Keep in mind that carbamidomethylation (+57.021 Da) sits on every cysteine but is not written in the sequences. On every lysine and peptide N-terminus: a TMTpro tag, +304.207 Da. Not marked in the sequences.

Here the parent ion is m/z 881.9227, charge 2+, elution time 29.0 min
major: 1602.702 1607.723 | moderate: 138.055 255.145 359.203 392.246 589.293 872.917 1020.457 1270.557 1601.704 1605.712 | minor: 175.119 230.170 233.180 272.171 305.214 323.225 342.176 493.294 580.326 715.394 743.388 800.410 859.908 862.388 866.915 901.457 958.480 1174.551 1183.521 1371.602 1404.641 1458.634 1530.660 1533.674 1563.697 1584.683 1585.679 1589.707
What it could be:
1) STSYGTGSETESPR (99%)
PTMs: only the fixed ones
Elemental formula: C66[13C]7H116N18[15N]2O30
Calculated mass: 1761.8342 Da
Precursor error: -1.9 ppm
Bonds covered: 11 of 13
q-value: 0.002
Taxon: Homo sapiens
Termini: one end was not made by the enzyme
Residues the ladder does not order: S8-E9, T10-E11
Explained peaks: y3 359.20; y2-NH3 255.15; y5 589.29; prec-H2O²⁺ 872.92; y10 1020.46; b1 392.25; y12 1270.56; y13 1371.60; b4 743.39; y2 272.17; b3 580.33; y1 175.12; b11 1404.64; b2 493.29; y8 862.39; b9 1174.55; b5 800.41; y11 1183.52; whole tag 305.21; b6 901.46; y3-NH3 342.18; b7 958.48; a4 715.39

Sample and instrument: Derived from Homo sapiens. The peptides come from proteins digested with trypsin. Fragment spectra were generated by HCD and measured on Orbitrap Exploris 480.